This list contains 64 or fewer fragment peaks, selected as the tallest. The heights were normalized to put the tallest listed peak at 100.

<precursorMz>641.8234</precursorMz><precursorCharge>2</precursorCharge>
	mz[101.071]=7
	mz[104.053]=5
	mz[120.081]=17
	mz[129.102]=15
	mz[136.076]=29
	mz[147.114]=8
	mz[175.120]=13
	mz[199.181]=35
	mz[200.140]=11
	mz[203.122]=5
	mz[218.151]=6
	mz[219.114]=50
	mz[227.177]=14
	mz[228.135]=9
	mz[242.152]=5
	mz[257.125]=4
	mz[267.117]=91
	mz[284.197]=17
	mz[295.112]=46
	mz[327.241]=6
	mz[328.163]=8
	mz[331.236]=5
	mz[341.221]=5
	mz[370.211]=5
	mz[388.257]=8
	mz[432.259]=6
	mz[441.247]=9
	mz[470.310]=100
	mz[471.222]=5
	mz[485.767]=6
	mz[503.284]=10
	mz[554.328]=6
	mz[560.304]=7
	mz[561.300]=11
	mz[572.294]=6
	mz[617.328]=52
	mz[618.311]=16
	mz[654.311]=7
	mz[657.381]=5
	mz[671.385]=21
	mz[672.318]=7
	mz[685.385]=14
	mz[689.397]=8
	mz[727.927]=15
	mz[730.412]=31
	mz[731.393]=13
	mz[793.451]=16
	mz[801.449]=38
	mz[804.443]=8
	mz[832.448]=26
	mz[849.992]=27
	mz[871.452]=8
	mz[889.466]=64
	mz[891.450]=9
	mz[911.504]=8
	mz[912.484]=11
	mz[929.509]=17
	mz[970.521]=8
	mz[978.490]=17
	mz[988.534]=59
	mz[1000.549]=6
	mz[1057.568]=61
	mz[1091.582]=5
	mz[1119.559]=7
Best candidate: YMVGTIDDAVAK
Assignment confidence: near certain
Not ruled out: -
Mods: none
Calculated mass: 1281.6275 Da
Backbone bonds with an ion: 9 of 11
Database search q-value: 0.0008
Specificity: one end was not made by the enzyme
Order taken from the database: Y1-M2, A9-V10
Explained peaks:
104.053: M immonium
129.102: y1-H2O
136.076: Y immonium
147.114: y1
200.140: y2-H2O
218.151: y2
242.152: AVA internal
267.117: a2
295.112: b2
388.257: y4
485.767: y10-H2O++
503.284: y5
618.311: y6
731.393: y7
832.448: y8
871.452: y9-H2O
889.466: y9
970.521: y10-H2O
988.534: y10

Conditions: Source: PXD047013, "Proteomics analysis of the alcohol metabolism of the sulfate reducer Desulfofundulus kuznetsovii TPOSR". Sampled organism(s): Desulfofundulus sp. TPOSR. Experimental condition: strain: TPOSR (DSM 110707); genome: GCF_011393055.1; material: cells; treatment: lactate (20 mM) as electron donor; time: mid-exponential phase. Protease: trypsin. Spectra from Orbitrap Exploris 480, fragmentation method HCD.